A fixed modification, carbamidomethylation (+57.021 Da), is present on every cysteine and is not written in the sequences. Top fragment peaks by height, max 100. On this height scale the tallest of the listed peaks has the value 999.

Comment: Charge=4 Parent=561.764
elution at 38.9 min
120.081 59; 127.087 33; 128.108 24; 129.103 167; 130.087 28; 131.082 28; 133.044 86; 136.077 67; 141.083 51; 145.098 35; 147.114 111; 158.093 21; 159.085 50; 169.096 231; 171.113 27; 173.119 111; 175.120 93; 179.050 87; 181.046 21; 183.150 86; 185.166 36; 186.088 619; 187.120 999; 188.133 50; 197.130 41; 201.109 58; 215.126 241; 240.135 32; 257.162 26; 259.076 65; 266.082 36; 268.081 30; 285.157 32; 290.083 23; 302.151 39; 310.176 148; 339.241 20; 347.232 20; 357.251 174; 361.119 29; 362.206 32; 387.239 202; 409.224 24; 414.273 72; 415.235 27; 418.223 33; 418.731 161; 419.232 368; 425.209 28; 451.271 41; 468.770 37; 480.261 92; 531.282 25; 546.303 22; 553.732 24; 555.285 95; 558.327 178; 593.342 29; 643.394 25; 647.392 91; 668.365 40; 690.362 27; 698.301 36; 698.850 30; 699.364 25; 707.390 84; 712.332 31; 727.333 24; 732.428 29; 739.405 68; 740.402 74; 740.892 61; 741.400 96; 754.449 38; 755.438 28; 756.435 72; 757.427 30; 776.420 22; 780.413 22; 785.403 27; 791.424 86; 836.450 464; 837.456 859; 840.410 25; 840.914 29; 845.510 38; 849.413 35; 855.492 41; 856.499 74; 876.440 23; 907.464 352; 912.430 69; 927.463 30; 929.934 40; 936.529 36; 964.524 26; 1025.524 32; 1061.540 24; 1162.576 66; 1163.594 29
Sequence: DVATCEATPHHLTLSADDYK (0.90)
Theoretical neutral mass: 2243.0165 Da | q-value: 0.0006 | Protein match: PyrC-1, dihydroorotase, multifunctional complex type protein (pyrC-1, Q57E74) | Location: 249-268 | Observed mass: 2243.027 Da | Order not shown by the fragments: D1-C5, E6-T8, P9-H10, T13-L14, S15-D17
Marked peaks:
129.103,y1-H2O+
130.087,y1-NH3+
133.044,Imm-C(cam)
136.077,Imm-Y
147.114,y1+
310.176,y2+
425.209,y3+
698.301,y6+
698.850,y12++
840.410,y15-H2O++
840.914,y15-H2O++ M+1
849.413,y15++
912.430,y8+
1025.524,y9+
1162.576,y10+
Likely co-fragmented peptide: ANVPALHGWR [z=2] - y1+ 175.120, b2+ 186.088, b3+ 285.157, y3+ 418.223, y4+ 555.285, y5+ 668.365, y6+ 739.405

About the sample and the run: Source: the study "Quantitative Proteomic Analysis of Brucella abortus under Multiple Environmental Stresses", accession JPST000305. Organism(s): Brucella abortus. Conditions of this sample: strain: 104-M; material: cells. The peptides come from proteins digested with trypsin. Recorded on Q Exactive.